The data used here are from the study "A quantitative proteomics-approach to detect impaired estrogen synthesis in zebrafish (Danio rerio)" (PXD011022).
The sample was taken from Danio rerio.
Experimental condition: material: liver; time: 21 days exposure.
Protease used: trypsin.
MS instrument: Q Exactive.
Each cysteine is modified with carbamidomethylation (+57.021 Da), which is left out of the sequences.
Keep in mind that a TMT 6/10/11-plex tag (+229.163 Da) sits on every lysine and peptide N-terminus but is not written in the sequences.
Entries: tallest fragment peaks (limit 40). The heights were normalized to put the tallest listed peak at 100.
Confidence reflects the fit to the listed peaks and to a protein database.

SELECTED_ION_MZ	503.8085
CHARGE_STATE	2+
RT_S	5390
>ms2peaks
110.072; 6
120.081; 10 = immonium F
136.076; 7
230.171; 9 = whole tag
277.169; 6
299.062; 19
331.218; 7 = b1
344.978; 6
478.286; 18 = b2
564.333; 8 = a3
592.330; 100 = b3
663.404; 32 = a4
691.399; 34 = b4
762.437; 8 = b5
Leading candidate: TFNVALL 0.98
Share of listed intensity explained: 84% | Backbone bonds with an ion: 5 of 6 | Protein match: Complement C3a, tandem duplicate 3 (c3a.3, F1QX13) | Position in protein: 1455-1461 | Protein's organism: Danio rerio | Precursor neutral mass: 1005.602 Da | Order taken from the database: none